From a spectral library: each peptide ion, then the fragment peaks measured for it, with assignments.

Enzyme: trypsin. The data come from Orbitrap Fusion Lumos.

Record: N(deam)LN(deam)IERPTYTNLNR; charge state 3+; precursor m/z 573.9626
141.102 (3)
147.113 (3)
156.102 (2)
173.129 (5)
175.119 (6) "y1"
183.113 (7)
185.165 (3)
201.124 (90) "a2"
213.160 (2)
215.139 (3) "int(IE-CO)"
228.135 (2) "int(NL)"
229.119 (17) "b2"
234.124 (2)
243.135 (4) "int(IE)"
262.141 (2)
267.117 (3)
269.125 (3)
272.136 (2) "y2-NH3"
296.198 (4)
344.146 (9) "b3"
358.162 (2) "int(N(deam)IE)"
377.168 (3)
402.246 (2) "y3"
476.237 (2)
489.754 (2) "y8++"
514.263 (4) "int(N(deam)IER)"
516.290 (4) "y4"
542.762 (2)
559.293 (2) "y9-NH3++"
567.805 (8) "y9++"
605.279 (3)
617.337 (5) "y5"
623.321 (3) "y10-H2O++"
623.818 (3) "y10-NH3++"
632.326 (20) "y10++"
668.345 (2)
677.389 (2)
680.356 (2) "y11-NH3++"
688.868 (37) "y11++"
716.322 (2)
724.370 (3) "b6-H2O"
734.321 (10)
737.375 (5) "y12-H2O++"
737.872 (11) "y12-NH3++"
746.382 (100) "y12++"
780.401 (2) "y6"
790.422 (2)
805.443 (2)
807.917 (3)
808.415 (4)
815.391 (2)
833.389 (14)
854.408 (3)
881.444 (2) "y7"
886.439 (3)
904.508 (6)
905.503 (7)
946.474 (7)
978.499 (17) "y8"
1018.585 (5)
1033.510 (8)
1090.519 (3)
1317.635 (2)
1318.634 (2) "b11"
Reliability: very strong, 98%

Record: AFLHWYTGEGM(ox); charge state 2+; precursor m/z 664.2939
120.081 (76) "F immonium"
129.102 (100)
130.065 (17)
130.086 (22)
136.076 (77) "Y immonium"
143.118 (17)
147.113 (39)
149.340 (12)
157.134 (15)
159.077 (64) "y2-CH4SO"
159.092 (15) "W immonium"
166.053 (69) "y1"
167.082 (10)
171.113 (15)
173.092 (12)
173.129 (52)
175.119 (45)
183.149 (12)
185.092 (11)
185.128 (12)
185.165 (14)
187.071 (10)
187.108 (13)
187.144 (16)
191.118 (18) "a2"
197.129 (16)
199.181 (11)
201.123 (39)
215.139 (15)
216.098 (18)
219.113 (13) "b2"
223.075 (76) "y2"
226.119 (13)
227.103 (10)
229.119 (13)
240.134 (15)
242.151 (10)
244.093 (13) "int(GEG)"
249.124 (12)
251.151 (12)
258.146 (11)
272.172 (22)
324.149 (12)
334.108 (18) "y3-H2O"
441.263 (17) "a4"
469.257 (40) "b4"
487.214 (10)
494.297 (11)
627.341 (18) "a5"
655.334 (49) "b5"
712.403 (16)
790.410 (16)
807.490 (12)
817.426 (11)
818.405 (31) "b6"
901.437 (13) "b7-H2O"
919.446 (12) "b7"
954.499 (10)
976.473 (13) "b8"
983.616 (15)
1026.542 (12)
1062.577 (10)
1105.511 (16) "b9"
1162.523 (10) "b10"
Reliability: very strong, 99%

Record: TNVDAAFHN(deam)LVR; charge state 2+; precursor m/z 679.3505
120.081 (35) "F immonium"
127.050 (8)
129.102 (61)
130.086 (11)
131.082 (9)
136.076 (48)
147.113 (24)
159.076 (10)
159.092 (13)
169.097 (9)
169.134 (13)
173.128 (11)
175.119 (29) "y1"
185.165 (14)
187.108 (64)
197.129 (11)
199.182 (9)
201.124 (16)
213.161 (11)
215.103 (36)
215.140 (12)
216.099 (28) "b2"
230.114 (14)
233.129 (27)
235.082 (10)
243.135 (9)
245.078 (15)
252.109 (12)
256.094 (12)
258.109 (11) "int(DAA)"
261.124 (11)
274.103 (9)
312.157 (10)
344.147 (21)
376.153 (12)
387.273 (9) "y3"
391.183 (15)
393.193 (8)
436.230 (9)
443.215 (10)
452.263 (31)
459.174 (26)
485.307 (10)
518.225 (10)
558.258 (8)
587.305 (100)
639.356 (12) "y5"
700.390 (28)
786.427 (25) "y6"
799.455 (21)
839.408 (10)
857.462 (20) "y7"
898.529 (8)
914.481 (8)
915.490 (9)
928.499 (23) "y8"
936.458 (34)
961.510 (18)
1013.538 (9)
1014.545 (10)
1016.547 (13)
1043.528 (38) "y9"
1075.550 (8)
1142.597 (23) "y10"
Reliability: very strong, 98%

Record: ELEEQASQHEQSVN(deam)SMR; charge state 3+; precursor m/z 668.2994
175.119 (17) "y1"
195.076 (7)
197.129 (57)
215.139 (100) "a2"
225.124 (32) "b2-H2O"
235.108 (12)
240.098 (20) "int(EQ-H2O)"
241.082 (27) "int(EE-H2O)"
243.134 (20) "b2"
246.156 (7)
249.098 (7) "int(HE-H2O)"
258.109 (13) "int(EQ)"
259.093 (23) "int(EE)"
267.109 (9) "int(HE)"
272.172 (7)
351.131 (6)
354.166 (23) "b3-H2O"
359.031 (7)
369.142 (18) "int(EEQ-H2O)"
387.152 (7) "int(EEQ)"
393.192 (54) "y3"
483.210 (6) "b4-H2O"
508.219 (27) "y4"
544.745 (35) "y9++"
599.770 (8) "y10-H2O++"
600.263 (14) "y10-NH3++"
607.287 (13) "y5"
625.768 (7)
652.290 (38) "y11++"
664.277 (7)
678.802 (11) "y12-H2O++"
679.296 (15) "y12-NH3++"
681.293 (11)
687.807 (49) "y12++"
694.320 (39) "y6"
734.320 (7)
734.819 (13)
735.311 (7)
742.831 (19) "y13-H2O++"
743.328 (50) "y13-NH3++"
751.835 (8) "y13++"
752.336 (12) "y13++ isotope"
792.331 (8)
795.365 (9)
798.840 (10)
799.345 (11)
805.354 (13) "y7-NH3"
807.350 (21) "y14-H2O++"
816.361 (18) "y14++"
822.379 (37) "y7"
863.366 (16)
866.406 (18)
871.869 (15) "y15-H2O++"
872.382 (18)
880.880 (27) "y15++"
933.414 (7) "y8-H2O"
951.423 (60) "y8"
1073.557 (9)
1088.478 (47) "y9"
1094.493 (10)
1216.543 (7) "y10"
1217.552 (7) "y10 isotope"
1303.574 (12) "y11"
1374.606 (7) "y12"
Reliability: very strong, 99%

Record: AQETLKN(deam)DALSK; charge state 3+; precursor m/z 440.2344
120.074 (4)
120.081 (50)
129.102 (100) "y1-H2O"
130.086 (22) "y1-NH3"
136.075 (15)
140.071 (4)
143.119 (4)
147.113 (43) "y1"
147.698 (5)
155.148 (4)
158.093 (7)
166.050 (8)
173.128 (14)
175.119 (20)
178.305 (15)
183.077 (16) "b2-NH3"
185.093 (7)
187.144 (12)
191.118 (7)
200.104 (16) "b2"
201.124 (6) "y4-NH3++"
203.104 (8)
216.135 (10) "y2-H2O"
219.113 (6)
233.165 (13)
234.145 (34) "y2"
244.094 (8)
253.095 (6)
275.208 (7)
303.178 (7)
324.129 (8)
338.331 (6)
348.707 (16)
410.232 (7)
416.784 (6)
418.265 (10) "y4"
428.882 (8)
437.215 (11)
450.249 (18)
495.775 (7) "y9++"
543.278 (9) "b5"
551.293 (15) "y10-H2O++"
554.068 (7)
560.298 (7) "y10++"
595.282 (10)
615.814 (20) "y11-NH3++"
618.364 (30)
621.297 (6)
639.305 (11)
648.319 (19) "y6"
649.331 (6)
742.350 (10)
752.394 (9)
765.436 (14)
776.419 (20) "y7"
1080.787 (7)
1184.033 (7)
Reliability: strong, 95%

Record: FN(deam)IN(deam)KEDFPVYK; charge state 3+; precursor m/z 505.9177
129.102 (100) "y1-H2O"
130.086 (26) "y1-NH3"
136.076 (64) "Y immonium"
143.118 (59)
147.113 (48) "y1"
159.077 (20)
159.092 (14)
169.134 (18)
171.113 (20)
173.129 (9)
175.119 (30)
183.113 (8)
185.165 (10)
187.072 (9)
187.144 (64)
191.118 (10)
197.129 (20)
201.124 (37)
215.140 (24)
217.097 (15)
226.119 (17)
229.119 (17)
235.108 (23) "a2"
244.130 (20)
244.166 (14)
249.159 (9)
253.652 (8) "y4++"
263.070 (10)
263.103 (15) "b2"
275.208 (9)
292.165 (11) "y2-H2O"
310.177 (50) "y2"
315.203 (12)
322.186 (9)
513.269 (14) "y8++"
570.784 (15) "y9++"
577.275 (11)
601.287 (8)
612.376 (9)
617.363 (13)
618.352 (13)
627.326 (12) "y10++"
653.363 (22) "y5"
664.321 (12)
668.333 (8)
684.841 (15) "y11++"
690.360 (17)
693.354 (8)
730.446 (10)
731.432 (11)
767.401 (9)
768.395 (18) "y6"
803.442 (13)
830.505 (14)
863.381 (17) "b7"
892.433 (9)
897.435 (32) "y7"
912.510 (17)
1015.571 (8)
1016.582 (8)
1025.536 (8) "y8"
1129.626 (12)
1131.594 (16)
1140.560 (11) "y9"
Reliability: very strong, 99%